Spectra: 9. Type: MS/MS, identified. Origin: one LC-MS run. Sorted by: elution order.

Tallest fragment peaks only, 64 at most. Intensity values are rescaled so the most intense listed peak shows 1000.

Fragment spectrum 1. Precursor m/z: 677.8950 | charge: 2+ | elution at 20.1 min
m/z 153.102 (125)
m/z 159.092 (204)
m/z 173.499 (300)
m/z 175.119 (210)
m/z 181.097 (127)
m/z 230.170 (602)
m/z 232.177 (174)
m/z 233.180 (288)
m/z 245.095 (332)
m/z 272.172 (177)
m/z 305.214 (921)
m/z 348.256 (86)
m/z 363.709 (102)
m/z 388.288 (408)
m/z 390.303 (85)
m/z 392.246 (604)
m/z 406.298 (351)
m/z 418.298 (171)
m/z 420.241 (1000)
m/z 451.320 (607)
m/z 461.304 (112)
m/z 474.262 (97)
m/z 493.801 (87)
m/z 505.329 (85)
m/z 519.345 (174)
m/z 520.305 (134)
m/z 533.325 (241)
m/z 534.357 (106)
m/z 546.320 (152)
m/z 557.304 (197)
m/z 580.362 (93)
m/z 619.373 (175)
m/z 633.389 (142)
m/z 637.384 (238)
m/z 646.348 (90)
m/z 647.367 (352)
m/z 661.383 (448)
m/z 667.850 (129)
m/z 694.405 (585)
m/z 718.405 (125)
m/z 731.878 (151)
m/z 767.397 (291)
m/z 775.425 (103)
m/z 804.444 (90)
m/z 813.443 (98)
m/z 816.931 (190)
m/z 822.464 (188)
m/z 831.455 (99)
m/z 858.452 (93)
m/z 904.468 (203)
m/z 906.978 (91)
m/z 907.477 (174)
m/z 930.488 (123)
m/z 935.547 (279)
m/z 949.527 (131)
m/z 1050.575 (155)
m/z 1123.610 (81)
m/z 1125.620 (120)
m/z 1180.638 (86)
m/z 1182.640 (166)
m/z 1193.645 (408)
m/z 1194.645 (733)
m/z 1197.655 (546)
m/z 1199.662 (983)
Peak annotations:
451.320	y1 +K(+304.21)
580.362	y2 +E
637.384	y3 +G
694.405	y4 +G
822.464	y5 +Q
935.547	y6 +L
420.241	b1 +(+304.21)-D
533.325	b2 +L
661.383	b3 +Q
718.405	b4 +G
775.425	b5 +G
904.468	b6 +E
619.373	y3-H2O
392.246	a1
505.329	a2
633.389	a3
305.214	tag ion
Candidate: (+304.21)-DLQGGEK(+304.21)
Certainty: 0.99

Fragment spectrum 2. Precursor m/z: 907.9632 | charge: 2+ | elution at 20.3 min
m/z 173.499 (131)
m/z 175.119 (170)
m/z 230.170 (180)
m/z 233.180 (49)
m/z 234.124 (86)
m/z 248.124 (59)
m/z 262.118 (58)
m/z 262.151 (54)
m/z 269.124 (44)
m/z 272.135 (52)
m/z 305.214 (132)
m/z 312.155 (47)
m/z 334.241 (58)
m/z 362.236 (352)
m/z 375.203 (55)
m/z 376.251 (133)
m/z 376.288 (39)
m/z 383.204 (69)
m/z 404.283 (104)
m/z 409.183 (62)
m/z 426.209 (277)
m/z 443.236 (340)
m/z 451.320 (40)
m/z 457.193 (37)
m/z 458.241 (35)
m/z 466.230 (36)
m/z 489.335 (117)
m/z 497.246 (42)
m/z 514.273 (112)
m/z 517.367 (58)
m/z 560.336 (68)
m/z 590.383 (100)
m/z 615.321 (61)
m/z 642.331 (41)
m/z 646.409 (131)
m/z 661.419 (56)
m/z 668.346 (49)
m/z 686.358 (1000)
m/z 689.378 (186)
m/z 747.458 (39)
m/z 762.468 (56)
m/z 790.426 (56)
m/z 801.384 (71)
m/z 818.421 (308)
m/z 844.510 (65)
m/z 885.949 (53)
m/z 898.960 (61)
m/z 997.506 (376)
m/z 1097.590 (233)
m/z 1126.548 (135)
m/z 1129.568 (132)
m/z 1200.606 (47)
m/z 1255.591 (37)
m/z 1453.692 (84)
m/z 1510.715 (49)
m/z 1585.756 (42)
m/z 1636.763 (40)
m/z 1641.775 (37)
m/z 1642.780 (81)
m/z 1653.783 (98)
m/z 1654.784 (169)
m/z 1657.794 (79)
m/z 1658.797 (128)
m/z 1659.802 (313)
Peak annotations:
175.119	y1 +R
443.236	y4 +PGN
514.273	y5 +A
615.321	y6 +T
686.358	y7 +A
801.384	y8 +D
997.506	y10 +PV
1126.548	y11 +E
1255.591	y12 +E
1453.692	y14 +PT
362.236	b1 +(+304.21)-G
560.336	b3 +PT
689.378	b4 +E
818.421	b5 +E
1129.568	b8 +PVD
1200.606	b9 +A
272.135	y2-NH3
426.209	y4-NH3
497.246	y5-NH3
668.346	y7-H2O
334.241	a1
790.426	a5
898.960	precursor-H2O^2
269.124	internal PGN
312.155	internal PVD
457.193	internal PTEE
305.214	tag ion
Candidate: (+304.21)-GPTEEPVDATAPGNR
Certainty: 0.99

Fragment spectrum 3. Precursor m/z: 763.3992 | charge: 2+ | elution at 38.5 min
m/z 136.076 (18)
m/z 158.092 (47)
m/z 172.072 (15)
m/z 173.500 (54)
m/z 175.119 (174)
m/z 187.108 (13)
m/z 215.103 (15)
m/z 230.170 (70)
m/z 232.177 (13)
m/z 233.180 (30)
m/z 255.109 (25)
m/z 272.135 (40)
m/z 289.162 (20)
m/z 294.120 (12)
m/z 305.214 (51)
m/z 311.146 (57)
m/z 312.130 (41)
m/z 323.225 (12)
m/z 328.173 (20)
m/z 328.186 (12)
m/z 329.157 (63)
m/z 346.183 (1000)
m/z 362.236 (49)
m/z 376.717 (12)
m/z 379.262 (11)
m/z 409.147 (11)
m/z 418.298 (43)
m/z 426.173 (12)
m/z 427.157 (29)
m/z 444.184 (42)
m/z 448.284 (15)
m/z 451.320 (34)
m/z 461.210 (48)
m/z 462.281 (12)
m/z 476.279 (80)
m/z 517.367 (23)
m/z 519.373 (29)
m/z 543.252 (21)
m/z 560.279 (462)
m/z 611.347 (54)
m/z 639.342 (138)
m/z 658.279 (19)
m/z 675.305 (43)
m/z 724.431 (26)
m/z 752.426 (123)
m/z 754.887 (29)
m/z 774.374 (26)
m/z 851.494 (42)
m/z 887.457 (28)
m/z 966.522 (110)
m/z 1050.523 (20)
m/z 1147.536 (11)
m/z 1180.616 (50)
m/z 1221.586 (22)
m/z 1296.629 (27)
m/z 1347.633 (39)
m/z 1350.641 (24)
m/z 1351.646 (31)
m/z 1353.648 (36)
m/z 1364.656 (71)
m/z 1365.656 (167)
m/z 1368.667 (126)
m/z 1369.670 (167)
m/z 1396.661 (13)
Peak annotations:
175.119	y1 +R
289.162	y2 +N
346.183	y3 +G
461.210	y4 +D
560.279	y5 +V
675.305	y6 +D
774.374	y7 +V
887.457	y8 +L
1050.523	y9 +Y
362.236	b1 +(+304.21)-G
476.279	b2 +N
639.342	b3 +Y
752.426	b4 +L
851.494	b5 +V
966.522	b6 +D
1180.616	b8 +VD
158.092	y1-NH3
272.135	y2-NH3
328.173	y3-H2O
329.157	y3-NH3
444.184	y4-NH3
543.252	y5-NH3
658.279	y6-NH3
1147.536	y10-NH3
448.284	a2
611.347	a3
724.431	a4
754.887	precursor-NH3^2
172.072	internal GN
187.108	internal VD-CO
215.103	internal VD
328.186	internal LVD
136.076	imm Y
305.214	tag ion
Candidate: (+304.21)-GNYLVDVDGNR
Certainty: 0.99

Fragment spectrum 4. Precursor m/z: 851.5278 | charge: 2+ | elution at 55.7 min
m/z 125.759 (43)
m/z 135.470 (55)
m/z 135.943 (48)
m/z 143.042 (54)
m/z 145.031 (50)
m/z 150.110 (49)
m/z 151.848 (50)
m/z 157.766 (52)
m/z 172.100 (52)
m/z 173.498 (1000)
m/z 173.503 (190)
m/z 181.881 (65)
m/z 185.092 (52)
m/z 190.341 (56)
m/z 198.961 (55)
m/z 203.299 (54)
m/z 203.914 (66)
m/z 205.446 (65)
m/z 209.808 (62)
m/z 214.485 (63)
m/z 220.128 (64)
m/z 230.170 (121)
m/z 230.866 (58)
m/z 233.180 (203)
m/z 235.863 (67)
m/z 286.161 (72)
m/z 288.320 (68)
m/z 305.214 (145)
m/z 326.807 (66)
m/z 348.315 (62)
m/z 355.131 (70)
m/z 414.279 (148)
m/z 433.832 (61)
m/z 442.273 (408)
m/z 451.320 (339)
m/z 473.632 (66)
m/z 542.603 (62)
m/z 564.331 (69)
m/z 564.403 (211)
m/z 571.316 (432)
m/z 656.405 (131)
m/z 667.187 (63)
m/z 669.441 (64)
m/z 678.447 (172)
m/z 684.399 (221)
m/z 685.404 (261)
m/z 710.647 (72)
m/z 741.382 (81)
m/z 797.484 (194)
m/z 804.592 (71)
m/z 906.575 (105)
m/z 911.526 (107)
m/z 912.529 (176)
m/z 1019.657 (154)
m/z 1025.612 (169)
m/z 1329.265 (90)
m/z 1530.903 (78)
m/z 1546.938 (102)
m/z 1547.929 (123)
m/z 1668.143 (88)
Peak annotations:
451.320	y1 +K(+304.21)
564.403	y2 +L
678.447	y3 +N
442.273	b1 +(+304.21)-H
571.316	b2 +E
684.399	b3 +I
797.484	b4 +I
911.526	b5 +N
414.279	a1
656.405	a3
305.214	tag ion
Candidate: (+304.21)-HEIININLK(+304.21)
Certainty: 0.99

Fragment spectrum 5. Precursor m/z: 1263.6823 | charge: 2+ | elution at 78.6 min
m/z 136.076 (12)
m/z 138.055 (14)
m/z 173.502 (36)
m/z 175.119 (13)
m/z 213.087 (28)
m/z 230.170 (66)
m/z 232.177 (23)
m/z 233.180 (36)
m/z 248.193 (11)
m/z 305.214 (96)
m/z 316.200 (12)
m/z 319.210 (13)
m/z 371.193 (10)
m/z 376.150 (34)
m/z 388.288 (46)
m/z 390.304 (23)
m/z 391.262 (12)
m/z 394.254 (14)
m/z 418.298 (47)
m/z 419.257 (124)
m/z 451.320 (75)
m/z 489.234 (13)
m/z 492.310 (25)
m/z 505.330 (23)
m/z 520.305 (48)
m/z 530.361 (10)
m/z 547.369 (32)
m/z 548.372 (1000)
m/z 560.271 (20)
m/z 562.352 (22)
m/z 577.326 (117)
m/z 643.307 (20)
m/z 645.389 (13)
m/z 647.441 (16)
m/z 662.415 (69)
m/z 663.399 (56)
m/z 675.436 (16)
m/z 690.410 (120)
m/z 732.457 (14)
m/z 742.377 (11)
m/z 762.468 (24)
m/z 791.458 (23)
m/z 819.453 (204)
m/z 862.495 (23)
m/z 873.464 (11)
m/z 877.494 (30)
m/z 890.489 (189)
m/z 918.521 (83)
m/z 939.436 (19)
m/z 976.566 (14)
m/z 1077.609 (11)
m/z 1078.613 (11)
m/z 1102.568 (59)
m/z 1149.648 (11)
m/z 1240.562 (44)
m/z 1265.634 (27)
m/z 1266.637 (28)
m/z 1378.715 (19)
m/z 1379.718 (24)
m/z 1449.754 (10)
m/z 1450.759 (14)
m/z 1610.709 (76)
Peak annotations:
451.320	y1 +K(+304.21)
548.372	y2 +P
663.399	y3 +D
762.468	y4 +V
877.494	y5 +D
976.566	y6 +V
1077.609	y7 +T
419.257	b1 +(+304.21)-N
520.305	b2 +T
577.326	b3 +G
690.410	b4 +I
819.453	b5 +E
890.489	b6 +A
1102.568	b8 +PD
1265.634	b9 +Y
1378.715	b10 +L
1449.754	b11 +A
530.361	y2-H2O
645.389	y3-H2O
873.464	b6-NH3
391.262	a1
492.310	a2
662.415	a4
791.458	a5
862.495	a6
213.087	internal PD
371.193	internal GIEA
376.150	internal PDY
489.234	internal PDYL
560.271	internal PDYLA
136.076	imm Y
305.214	tag ion
1078.613	y7 isotope
1266.637	b9 isotope
1379.718	b10 isotope
1450.759	b11 isotope
Candidate: (+304.21)-NTGIEAPDYLATVDVDPK(+304.21)
Certainty: 0.99

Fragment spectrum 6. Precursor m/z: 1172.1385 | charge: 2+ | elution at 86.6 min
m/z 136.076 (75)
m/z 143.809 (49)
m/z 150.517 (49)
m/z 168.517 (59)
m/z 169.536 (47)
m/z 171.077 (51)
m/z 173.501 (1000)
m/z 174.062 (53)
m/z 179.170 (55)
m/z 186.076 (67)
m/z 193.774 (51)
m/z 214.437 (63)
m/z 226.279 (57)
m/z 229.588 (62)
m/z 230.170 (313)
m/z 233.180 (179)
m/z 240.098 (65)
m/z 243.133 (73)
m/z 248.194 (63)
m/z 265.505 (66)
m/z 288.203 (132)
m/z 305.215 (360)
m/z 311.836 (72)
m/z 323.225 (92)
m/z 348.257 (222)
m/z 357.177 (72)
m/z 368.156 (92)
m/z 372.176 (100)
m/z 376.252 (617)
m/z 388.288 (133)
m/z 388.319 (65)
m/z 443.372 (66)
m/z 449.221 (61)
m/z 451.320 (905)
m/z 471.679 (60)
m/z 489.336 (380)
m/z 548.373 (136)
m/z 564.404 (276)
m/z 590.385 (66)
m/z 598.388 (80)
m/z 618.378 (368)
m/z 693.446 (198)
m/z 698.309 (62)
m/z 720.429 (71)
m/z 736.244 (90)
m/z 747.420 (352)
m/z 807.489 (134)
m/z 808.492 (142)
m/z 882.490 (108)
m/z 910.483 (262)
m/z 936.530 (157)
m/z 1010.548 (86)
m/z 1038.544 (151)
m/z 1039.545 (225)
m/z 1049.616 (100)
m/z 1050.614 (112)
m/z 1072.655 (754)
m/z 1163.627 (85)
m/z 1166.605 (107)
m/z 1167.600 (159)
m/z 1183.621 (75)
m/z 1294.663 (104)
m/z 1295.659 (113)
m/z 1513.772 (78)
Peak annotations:
451.320	y1 +K(+304.21)
564.404	y2 +L
693.446	y3 +E
807.489	y4 +N
936.530	y5 +E
1049.616	y6 +L
376.252	b1 +(+304.21)-A
489.336	b2 +L
618.378	b3 +E
747.420	b4 +E
910.483	b5 +Y
1038.544	b6 +Q
1166.605	b7 +Q
1294.663	b8 +Q
348.257	a1
590.385	a3
882.490	a5
1010.548	a6
1163.627	precursor-NH3^2
243.133	internal LE
357.177	internal LEN
372.176	internal LEE
136.076	imm Y
305.215	tag ion
1050.614	y6 isotope
1295.659	b8 isotope
Candidate: (+304.21)-ALEEYQQQLENELK(+304.21)
Certainty: 0.99

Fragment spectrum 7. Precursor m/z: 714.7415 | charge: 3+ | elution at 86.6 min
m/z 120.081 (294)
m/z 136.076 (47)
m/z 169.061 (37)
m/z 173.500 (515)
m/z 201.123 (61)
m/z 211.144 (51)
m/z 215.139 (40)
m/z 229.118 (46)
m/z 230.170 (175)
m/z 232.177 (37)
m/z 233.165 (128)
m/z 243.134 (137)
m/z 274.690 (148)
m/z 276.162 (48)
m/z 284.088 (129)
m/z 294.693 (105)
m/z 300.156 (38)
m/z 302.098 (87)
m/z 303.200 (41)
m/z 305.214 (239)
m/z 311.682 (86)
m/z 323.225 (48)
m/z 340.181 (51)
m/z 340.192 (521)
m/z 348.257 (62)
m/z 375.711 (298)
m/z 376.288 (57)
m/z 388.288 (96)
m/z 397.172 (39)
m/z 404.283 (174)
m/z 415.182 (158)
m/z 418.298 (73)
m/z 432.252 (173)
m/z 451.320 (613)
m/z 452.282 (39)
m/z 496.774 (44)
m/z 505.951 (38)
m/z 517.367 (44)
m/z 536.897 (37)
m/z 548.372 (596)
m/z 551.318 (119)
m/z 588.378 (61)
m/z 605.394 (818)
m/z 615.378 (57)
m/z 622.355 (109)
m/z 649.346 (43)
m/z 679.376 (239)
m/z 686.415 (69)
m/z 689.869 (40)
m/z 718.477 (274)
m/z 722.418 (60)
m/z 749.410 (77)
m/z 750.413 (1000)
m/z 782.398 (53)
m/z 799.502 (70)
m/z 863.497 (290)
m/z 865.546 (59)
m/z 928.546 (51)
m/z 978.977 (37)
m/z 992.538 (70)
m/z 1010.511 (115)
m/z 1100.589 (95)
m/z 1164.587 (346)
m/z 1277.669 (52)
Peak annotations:
451.320	y1 +K(+304.21)
548.372	y2 +P
274.690	y2^2
605.394	y3 +G
303.200	y3^2
718.477	y4 +I
865.546	y5 +F
404.283	b1 +(+304.21)-V
551.318	b2 +M(+15.99)
622.355	b3 +A
679.376	b4 +G
750.413	b5 +A
863.497	b6 +L
992.538	b7 +E
1164.587	b9 +GD
1277.669	b10 +I
615.378	b4-CH4SO
686.415	b5-CH4SO
799.502	b6-CH4SO
928.546	b7-CH4SO
1100.589	b9-CH4SO
376.288	a1
722.418	a5
201.123	internal DI-CO
215.139	internal LE-CO
229.118	internal DI
243.134	internal LE
284.088	internal EGD-H2O
300.156	internal LEG
302.098	internal EGD
415.182	internal LEGD
120.081	imm F
305.214	tag ion
Candidate: (+304.21)-VM(+15.99)AGALEGDIFIGPK(+304.21)
Certainty: 0.85
Other contenders: (+304.21)-VM(+15.99)AGALEGDLFIGPK(+304.21) (prob. 0.15)

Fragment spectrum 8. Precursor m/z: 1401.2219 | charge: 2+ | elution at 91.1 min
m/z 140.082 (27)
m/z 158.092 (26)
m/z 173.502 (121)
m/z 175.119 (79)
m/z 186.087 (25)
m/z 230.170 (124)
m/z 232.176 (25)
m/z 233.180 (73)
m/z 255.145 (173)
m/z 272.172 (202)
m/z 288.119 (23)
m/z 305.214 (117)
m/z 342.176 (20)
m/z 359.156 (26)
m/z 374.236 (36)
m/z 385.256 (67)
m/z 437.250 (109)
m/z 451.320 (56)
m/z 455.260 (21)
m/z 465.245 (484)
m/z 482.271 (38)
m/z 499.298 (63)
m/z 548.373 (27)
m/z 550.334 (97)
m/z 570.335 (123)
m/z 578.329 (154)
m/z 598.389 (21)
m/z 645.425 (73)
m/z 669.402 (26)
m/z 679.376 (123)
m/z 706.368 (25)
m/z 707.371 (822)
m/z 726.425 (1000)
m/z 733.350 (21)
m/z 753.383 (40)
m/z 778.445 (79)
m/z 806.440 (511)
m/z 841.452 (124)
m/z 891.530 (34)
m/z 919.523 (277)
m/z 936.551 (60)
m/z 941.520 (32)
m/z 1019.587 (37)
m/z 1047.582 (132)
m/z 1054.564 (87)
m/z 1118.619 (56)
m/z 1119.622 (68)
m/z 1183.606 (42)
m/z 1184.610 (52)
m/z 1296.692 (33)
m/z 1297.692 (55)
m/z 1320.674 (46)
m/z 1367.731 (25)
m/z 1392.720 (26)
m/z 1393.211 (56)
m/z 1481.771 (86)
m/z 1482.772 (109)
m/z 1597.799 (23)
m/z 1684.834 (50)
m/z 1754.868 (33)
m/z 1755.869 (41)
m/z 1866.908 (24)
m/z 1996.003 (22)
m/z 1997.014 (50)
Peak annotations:
175.119	y1 +R
272.172	y2 +P
385.256	y3 +L
499.298	y4 +N
570.335	y5 +A
669.402	y6 +V
726.425	y7 +G
841.452	y8 +D
1054.564	y10 +NV
1183.606	y11 +E
1296.692	y12 +L
1367.731	y13 +A
1481.771	y14 +N
1754.868	y17 +ASD
1996.003	y19 +LQ
465.245	b1 +(+304.21)-C(+57.02)
578.329	b2 +L
707.371	b3 +E
806.440	b4 +V
919.523	b5 +L
1047.582	b6 +Q
1118.619	b7 +A
1320.674	b9 +SD
158.092	y1-NH3
255.145	y2-NH3
482.271	y4-NH3
437.250	a1
550.334	a2
679.376	a3
778.445	a4
891.530	a5
1019.587	a6
1392.720	precursor-NH3^2
186.087	internal NA
342.176	internal GVAN
305.214	tag ion
1119.622	b7 isotope
1184.610	y11 isotope
1393.211	precursor-NH3^2 isotope
1482.772	y14 isotope
1755.869	y17 isotope
1997.014	y19 isotope
Candidate: (+304.21)-C(+57.02)LEVLQASDNALENVDGVANLPR
Certainty: 0.99

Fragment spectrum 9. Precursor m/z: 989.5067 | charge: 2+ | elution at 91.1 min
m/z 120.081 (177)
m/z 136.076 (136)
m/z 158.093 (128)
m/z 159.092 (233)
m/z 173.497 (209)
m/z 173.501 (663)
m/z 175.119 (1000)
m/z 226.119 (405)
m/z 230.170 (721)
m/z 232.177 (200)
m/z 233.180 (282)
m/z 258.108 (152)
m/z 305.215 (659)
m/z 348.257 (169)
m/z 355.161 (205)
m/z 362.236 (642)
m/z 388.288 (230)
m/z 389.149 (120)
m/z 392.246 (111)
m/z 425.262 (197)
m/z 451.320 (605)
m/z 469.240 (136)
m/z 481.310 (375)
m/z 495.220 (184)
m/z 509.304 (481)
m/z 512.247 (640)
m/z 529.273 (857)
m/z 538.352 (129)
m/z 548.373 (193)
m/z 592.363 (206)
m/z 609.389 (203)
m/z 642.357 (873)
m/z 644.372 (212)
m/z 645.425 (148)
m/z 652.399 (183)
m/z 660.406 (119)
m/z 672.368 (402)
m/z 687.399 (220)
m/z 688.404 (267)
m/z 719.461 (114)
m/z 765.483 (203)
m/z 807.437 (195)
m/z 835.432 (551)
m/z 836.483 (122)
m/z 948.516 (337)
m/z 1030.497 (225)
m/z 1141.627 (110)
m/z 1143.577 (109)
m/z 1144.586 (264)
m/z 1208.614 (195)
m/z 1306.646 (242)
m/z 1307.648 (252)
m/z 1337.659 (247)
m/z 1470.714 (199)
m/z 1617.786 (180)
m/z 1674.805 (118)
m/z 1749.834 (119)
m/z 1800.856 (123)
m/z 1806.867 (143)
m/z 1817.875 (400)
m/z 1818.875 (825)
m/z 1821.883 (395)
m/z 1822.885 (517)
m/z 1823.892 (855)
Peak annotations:
175.119	y1 +R
529.273	y4 +PQE
642.357	y5 +L
1030.497	y8 +MQE
1143.577	y9 +L
1306.646	y10 +Y
362.236	b1 +(+304.21)-G
509.304	b2 +F
672.368	b3 +Y
835.432	b4 +Y
948.516	b5 +L
158.093	y1-NH3
512.247	y4-NH3
481.310	a2
644.372	a3
807.437	a4
355.161	internal PQE
389.149	internal MQE
120.081	imm F
136.076	imm Y
305.215	tag ion
1307.648	y10 isotope
Candidate: (+304.21)-GFYYLMQELPQER
Certainty: 0.99

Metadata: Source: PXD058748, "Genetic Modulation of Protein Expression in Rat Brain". The sample under study is from Rattus norvegicus. The sample: material: whole brain. The protease used was trypsin. Instrument = Orbitrap Fusion; fragmentation = HCD.